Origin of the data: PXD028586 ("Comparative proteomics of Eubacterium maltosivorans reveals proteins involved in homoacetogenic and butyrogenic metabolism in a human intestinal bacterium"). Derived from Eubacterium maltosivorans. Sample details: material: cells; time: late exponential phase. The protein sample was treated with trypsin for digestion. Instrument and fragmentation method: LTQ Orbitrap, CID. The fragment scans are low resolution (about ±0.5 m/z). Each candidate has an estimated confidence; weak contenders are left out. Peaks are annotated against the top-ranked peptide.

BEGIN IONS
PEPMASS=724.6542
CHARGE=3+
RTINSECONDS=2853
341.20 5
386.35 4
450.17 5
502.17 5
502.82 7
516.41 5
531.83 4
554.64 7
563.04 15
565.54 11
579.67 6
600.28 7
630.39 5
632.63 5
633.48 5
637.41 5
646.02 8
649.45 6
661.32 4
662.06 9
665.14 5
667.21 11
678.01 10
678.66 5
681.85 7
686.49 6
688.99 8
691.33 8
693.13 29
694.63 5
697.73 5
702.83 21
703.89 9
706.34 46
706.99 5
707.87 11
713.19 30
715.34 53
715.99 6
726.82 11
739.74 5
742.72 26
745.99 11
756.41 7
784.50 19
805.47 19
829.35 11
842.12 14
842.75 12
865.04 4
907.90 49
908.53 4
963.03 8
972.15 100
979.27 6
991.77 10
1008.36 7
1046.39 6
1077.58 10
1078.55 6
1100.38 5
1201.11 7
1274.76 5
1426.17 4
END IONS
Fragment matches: y3 +FKR = 450.17, y5 +NE = 693.13, y12++ = 691.33, y14++ +GE = 784.50, y15++ +D = 842.12, y16++ +M = 907.90, y17++ +E = 972.15, b6 = 662.06
Top hit: TQEMDGEASNDSTINEFKR
Probability: 99%
Modified residues: none; Precursor error: -1.3 ppm; Intensity explained: 30%; Bonds covered: 8 of 18; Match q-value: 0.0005; Protein match: Entericidin EcnA/B family protein (CPZ25_000380, A0A4P9C3I3); Protein's organism: Eubacterium maltosivorans; Residues the ladder does not order: T1-Q2, A8-I14, N15-E16, F17-R19